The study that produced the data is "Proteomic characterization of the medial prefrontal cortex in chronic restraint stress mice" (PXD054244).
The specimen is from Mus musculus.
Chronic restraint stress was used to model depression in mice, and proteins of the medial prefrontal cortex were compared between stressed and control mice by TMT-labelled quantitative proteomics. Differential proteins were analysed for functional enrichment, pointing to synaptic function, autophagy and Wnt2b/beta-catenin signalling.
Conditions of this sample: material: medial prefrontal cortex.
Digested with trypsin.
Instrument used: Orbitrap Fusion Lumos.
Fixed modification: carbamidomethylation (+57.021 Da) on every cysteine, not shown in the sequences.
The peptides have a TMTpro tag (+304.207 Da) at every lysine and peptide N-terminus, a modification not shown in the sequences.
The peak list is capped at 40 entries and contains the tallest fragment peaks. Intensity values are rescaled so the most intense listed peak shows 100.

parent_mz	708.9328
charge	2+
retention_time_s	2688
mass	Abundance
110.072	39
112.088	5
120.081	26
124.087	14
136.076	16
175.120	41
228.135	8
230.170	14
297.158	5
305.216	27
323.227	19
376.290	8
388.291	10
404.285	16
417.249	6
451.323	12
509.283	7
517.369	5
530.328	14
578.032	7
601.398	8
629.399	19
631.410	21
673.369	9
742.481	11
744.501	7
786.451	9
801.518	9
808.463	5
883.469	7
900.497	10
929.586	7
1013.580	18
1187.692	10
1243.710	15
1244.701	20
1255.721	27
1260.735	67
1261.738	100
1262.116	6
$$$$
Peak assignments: y1 +R 175.120, y3 +LE 417.249, y6 +GQA 673.369, y7 +L 786.451, y8 +N 900.497, y9 +L 1013.580, b1 +V 404.285, b2 +L 517.369, b3 +N 631.410, b4 +L 744.501, b5 +G 801.518, b6 +Q 929.586, y8-NH3 883.469, a1 376.290, imm(R-NH3) 112.088, cleaved tag 305.216
Suggested sequence: VLNLGQALER
Match probability: 0.99
Lower-ranked matches: none
PTMs: only the fixed ones
Monoisotopic mass: 1415.8421 Da
Intensity explained: 30%
Bonds covered: 8 of 9
Order not shown by the fragments: L8-E9